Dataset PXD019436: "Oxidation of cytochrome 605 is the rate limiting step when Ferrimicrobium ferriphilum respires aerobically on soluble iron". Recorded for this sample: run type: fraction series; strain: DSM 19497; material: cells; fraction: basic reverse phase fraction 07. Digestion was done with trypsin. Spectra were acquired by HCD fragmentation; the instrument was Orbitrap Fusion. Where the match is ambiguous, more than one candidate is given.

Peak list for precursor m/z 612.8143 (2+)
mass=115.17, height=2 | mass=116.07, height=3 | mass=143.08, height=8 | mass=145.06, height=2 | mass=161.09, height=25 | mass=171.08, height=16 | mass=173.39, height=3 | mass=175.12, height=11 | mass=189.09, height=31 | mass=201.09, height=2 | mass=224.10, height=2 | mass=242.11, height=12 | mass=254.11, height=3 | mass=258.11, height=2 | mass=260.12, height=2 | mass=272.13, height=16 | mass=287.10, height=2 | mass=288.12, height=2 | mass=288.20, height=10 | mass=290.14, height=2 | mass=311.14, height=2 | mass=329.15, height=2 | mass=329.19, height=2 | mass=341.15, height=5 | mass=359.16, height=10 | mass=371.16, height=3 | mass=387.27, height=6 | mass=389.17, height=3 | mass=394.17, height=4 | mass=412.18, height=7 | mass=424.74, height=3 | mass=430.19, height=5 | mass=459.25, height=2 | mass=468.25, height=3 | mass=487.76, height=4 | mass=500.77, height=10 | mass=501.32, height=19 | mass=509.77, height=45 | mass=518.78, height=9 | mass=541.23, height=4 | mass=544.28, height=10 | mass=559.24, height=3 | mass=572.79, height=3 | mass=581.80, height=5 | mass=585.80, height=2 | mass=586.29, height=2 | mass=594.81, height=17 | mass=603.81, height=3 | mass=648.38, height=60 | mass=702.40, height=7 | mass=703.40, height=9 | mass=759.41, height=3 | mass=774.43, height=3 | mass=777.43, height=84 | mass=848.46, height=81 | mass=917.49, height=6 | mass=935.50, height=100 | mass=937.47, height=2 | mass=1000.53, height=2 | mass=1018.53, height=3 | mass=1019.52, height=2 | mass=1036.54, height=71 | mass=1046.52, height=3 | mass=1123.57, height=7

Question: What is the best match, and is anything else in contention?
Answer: TSTSAEFNVLR
Est. probability: 99%

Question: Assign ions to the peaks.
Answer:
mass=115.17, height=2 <?> | mass=116.07, height=3 <?> | mass=143.08, height=8 <?> | mass=145.06, height=2 <?> | mass=161.09, height=25 <a(2)> | mass=171.08, height=16 <b(2)-H2O> | mass=173.39, height=3 <?> | mass=175.12, height=11 <y(1)> | mass=189.09, height=31 <b(2)> | mass=201.09, height=2 <internal AE> | mass=224.10, height=2 <?> | mass=242.11, height=12 <internal TSA-H2O> | mass=254.11, height=3 <?> | mass=258.11, height=2 <?> | mass=260.12, height=2 <internal TSA> | mass=272.13, height=16 <b(3)-H2O> | mass=287.10, height=2 <?> | mass=288.12, height=2 <internal SAE> | mass=288.20, height=10 <y(2)> | mass=290.14, height=2 <b(3)> | mass=311.14, height=2 <?> | mass=329.15, height=2 <?> | mass=329.19, height=2 <?> | mass=341.15, height=5 <?> | mass=359.16, height=10 <b(4)-H2O> | mass=371.16, height=3 <?> | mass=387.27, height=6 <y(3)> | mass=389.17, height=3 <internal TSAE> | mass=394.17, height=4 <?> | mass=412.18, height=7 <?> | mass=424.74, height=3 <y(7)++> | mass=430.19, height=5 <b(5)-H2O> | mass=459.25, height=2 <y(8)-H2O++> | mass=468.25, height=3 <y(8)++> | mass=487.76, height=4 <?> | mass=500.77, height=10 <?> | mass=501.32, height=19 <y(4)> | mass=509.77, height=45 <y(9)-H2O++> | mass=518.78, height=9 <y(9)++> | mass=541.23, height=4 <?> | mass=544.28, height=10 <?> | mass=559.24, height=3 <b(6)-H2O> | mass=572.79, height=3 <?> | mass=581.80, height=5 <?> | mass=585.80, height=2 <?> | mass=586.29, height=2 <?> | mass=594.81, height=17 <?> | mass=603.81, height=3 <prec-H2O++> | mass=648.38, height=60 <y(5)> | mass=702.40, height=7 <?> | mass=703.40, height=9 <?> | mass=759.41, height=3 <y(6)-H2O> | mass=774.43, height=3 <?> | mass=777.43, height=84 <y(6)> | mass=848.46, height=81 <y(7)> | mass=917.49, height=6 <y(8)-H2O> | mass=935.50, height=100 <y(8)> | mass=937.47, height=2 <?> | mass=1000.53, height=2 <?> | mass=1018.53, height=3 <y(9)-H2O> | mass=1019.52, height=2 <y(9)-NH3> | mass=1036.54, height=71 <y(9)> | mass=1046.52, height=3 <?> | mass=1123.57, height=7 <y(10)>

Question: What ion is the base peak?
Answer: The ion y(8) gives the peak at m/z 935.50; it corresponds to the last 8 residues (SAEFNVLR), charge 1+.